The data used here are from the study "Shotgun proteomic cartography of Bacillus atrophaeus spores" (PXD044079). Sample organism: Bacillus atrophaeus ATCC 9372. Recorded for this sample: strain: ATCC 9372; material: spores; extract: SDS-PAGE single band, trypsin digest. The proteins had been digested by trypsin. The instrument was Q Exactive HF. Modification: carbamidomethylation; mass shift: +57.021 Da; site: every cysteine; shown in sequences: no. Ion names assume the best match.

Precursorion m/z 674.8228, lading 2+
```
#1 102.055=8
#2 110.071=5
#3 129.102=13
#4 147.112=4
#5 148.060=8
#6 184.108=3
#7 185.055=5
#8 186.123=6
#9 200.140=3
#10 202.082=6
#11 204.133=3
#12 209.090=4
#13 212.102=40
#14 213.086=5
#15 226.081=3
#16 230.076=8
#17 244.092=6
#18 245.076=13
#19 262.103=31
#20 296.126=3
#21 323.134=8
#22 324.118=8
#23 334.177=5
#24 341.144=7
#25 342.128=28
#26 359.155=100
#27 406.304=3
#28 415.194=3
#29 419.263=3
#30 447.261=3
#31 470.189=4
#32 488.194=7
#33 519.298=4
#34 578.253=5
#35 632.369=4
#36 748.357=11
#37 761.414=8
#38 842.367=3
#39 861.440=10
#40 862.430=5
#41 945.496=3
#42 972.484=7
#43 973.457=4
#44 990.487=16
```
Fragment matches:
148.060 y1+
262.103 y2+
359.155 y3+
488.194 y4+
230.076 b2+
415.194 b4+
578.253 b5+
748.357 b7+
861.440 b8+
990.487 b9+
244.092 y2-H2O+
245.076 y2-NH3+
341.144 y3-H2O+
342.128 y3-NH3+
470.189 y4-H2O+
972.484 b9-H2O+
973.457 b9-NH3+
202.082 a2+
184.108 int. PN-CO
186.123 int. GK
212.102 int. PN
334.177 int. YGL
447.261 int. YGLI
102.055 immonium E
Candidate peptides:
1) NDGKYGLIEPNE | 0.99
Calculated monoisotopic mass: 1347.6307 Da
Precursor mass error: +0.3 ppm
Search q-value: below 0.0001
Protein: Ribosome hibernation promoting factor (hpf, A0ABM5M1D2)
Organism: Bacillus atrophaeus